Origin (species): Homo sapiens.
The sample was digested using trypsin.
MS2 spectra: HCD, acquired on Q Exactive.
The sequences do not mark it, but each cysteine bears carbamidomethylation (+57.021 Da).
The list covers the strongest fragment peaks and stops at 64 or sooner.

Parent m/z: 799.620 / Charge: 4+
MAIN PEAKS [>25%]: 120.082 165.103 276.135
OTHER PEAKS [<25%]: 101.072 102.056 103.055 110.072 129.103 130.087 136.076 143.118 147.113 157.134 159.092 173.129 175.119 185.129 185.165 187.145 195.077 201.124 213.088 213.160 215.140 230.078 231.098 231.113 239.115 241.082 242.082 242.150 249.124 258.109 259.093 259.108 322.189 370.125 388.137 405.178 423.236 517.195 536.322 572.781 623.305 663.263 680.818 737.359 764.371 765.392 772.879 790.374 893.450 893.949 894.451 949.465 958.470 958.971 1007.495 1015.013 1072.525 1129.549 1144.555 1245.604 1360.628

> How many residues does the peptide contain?
Its length is 25 residues.

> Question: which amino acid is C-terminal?
Arginine, written R.

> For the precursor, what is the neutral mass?
3194.451 Da, i.e. (m/z − 1.00728) × 4.

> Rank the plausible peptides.
1) FQEEEFQNDIEK(gg)AIDTHNQNDLTFR (very high, 99%)

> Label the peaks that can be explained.
175.119,y1 +R
322.189,y2 +F
423.236,y3 +T
536.322,y4 +L
765.392,y6 +ND
893.450,y7 +Q
1007.495,y8 +N
1144.555,y9 +H
572.781,y9²⁺
1245.604,y10 +T
623.305,y10²⁺
1360.628,y11 +D
680.818,y11²⁺
737.359,y12²⁺ +I
772.879,y13²⁺ +A
893.949,y14²⁺ +K(gg)
958.470,y15²⁺ +E
1015.013,y16²⁺ +I
1072.525,y17²⁺ +D
1129.549,y18²⁺ +N
276.135,b2 +FQ
405.178,b3 +E
663.263,b5 +EE
764.371,y13-NH3²⁺
949.465,y15-H2O²⁺
259.108,b2-NH3
517.195,b4-NH3
157.134,int. AI-CO
185.129,int. AI
187.145,int. LT-CO
215.140,int. LT
230.078,int. ND
231.098,int. EE-CO
231.113,int. TF-H2O
239.115,int. TH
241.082,int. EE-H2O
249.124,int. TF
258.109,int. QE
259.093,int. EE
370.125,int. EEE-H2O
388.137,int. EEE
101.072,Imm-Q
102.056,Imm-E
110.072,Imm-H
120.082,Imm-F
894.451,y14²⁺ 13C
958.971,y15²⁺ 13C